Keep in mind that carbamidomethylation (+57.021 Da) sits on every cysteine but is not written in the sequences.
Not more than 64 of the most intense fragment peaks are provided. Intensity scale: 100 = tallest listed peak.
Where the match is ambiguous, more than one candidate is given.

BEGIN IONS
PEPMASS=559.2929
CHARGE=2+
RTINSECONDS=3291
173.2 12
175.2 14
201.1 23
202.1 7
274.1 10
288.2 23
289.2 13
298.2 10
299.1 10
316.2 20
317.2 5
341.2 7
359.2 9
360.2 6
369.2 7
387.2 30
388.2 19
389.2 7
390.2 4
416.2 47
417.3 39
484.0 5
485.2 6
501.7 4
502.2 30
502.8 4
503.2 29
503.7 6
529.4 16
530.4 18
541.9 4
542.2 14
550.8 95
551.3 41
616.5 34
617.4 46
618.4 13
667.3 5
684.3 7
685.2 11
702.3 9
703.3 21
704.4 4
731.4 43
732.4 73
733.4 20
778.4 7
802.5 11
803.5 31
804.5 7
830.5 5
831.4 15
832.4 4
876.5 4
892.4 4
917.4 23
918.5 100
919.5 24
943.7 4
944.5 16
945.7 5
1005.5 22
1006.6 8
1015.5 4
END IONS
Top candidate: LSDADSIQLR, 99%
Modified residues: none
Molecular formula: C46H80N14O18
Calculated monoisotopic mass: 1116.5775 Da
Error: -5.6 ppm
From protein: CobW C-terminal domain-containing protein (AB1Y20_000960, A0AB34KC63)
Protein positions: 5-14
Species: Prymnesium parvum
Observed mass: 1116.571 Da
Order taken from the database: L1-S2
Ion assignments: a2+ = 173.2; y1+ = 175.2; b2+ = 201.1; y2+ = 288.2; b3-H2O+ = 298.2; b3+ = 316.2; a4+ = 359.2; b4-H2O+ = 369.2; b4+ = 387.2; y3+ = 416.2; b5-NH3+ = 485.2; b5+ = 502.2; y4+ = 529.4; p-H2O++ = 550.8; p-NH3++ = 551.3; y5+ = 616.5; b7-H2O+ = 684.3; b7+ = 702.3; y6+ = 731.4; y7+ = 802.5; b8+ = 830.5; y8+ = 917.4

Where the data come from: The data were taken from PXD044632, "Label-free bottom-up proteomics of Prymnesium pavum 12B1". Sample source (organism): Prymnesium parvum. Experimental condition: strain: 12B1; material: lyophilized cell pellet; extract: tryptic peptides (urea/SDS lysate). Digest: trypsin. Peptides were fragmented with CID and the spectra were recorded on Orbitrap Fusion. Low-resolution MS/MS; allow 0.5 m/z on fragment masses.